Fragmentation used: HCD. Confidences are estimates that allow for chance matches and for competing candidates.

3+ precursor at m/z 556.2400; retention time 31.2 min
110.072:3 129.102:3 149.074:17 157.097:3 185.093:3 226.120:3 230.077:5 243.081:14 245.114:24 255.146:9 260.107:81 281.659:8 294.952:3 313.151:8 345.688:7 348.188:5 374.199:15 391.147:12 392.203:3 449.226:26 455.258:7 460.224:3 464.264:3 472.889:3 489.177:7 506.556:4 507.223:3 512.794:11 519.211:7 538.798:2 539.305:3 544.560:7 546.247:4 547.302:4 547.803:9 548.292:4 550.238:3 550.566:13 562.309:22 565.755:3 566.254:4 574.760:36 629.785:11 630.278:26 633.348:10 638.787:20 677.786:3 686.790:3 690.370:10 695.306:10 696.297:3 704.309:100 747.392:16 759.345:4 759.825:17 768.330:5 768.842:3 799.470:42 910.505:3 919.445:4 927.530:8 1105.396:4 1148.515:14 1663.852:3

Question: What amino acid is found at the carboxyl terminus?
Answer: Valine [V].

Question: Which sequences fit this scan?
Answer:
1. MQMQGGDGDGGALGHHV 99%

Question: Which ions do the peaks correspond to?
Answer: {"110.072": "imm H", "230.077": "internal GGD", "243.081": "b2-NH3", "255.146": "y2", "260.107": "b2", "281.659": "y5^2", "345.688": "y7^2", "374.199": "y8^2", "391.147": "b3", "392.203": "y3", "449.226": "y4", "460.224": "y10^2", "519.211": "b4", "546.247": "y12^2", "550.238": "precursor-H2O^3", "550.566": "precursor-NH3^3", "562.309": "y5", "565.755": "y13-H2O^2", "566.254": "y13-H2O^2+i", "574.760": "y13^2", "629.785": "y14-H2O^2", "630.278": "y14-NH3^2", "633.348": "y6", "638.787": "y14^2", "690.370": "y7", "695.306": "y15-H2O^2", "704.309": "y15^2", "747.392": "y8", "759.825": "y16-NH3^2", "768.330": "y16^2", "919.445": "y10", "1105.396": "b12", "1148.515": "y13"}

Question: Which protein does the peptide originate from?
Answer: Septin-2 (SEPTIN2, Q15019), residues 345 to 361.

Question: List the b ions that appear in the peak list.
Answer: b2, b3, b4 and b12.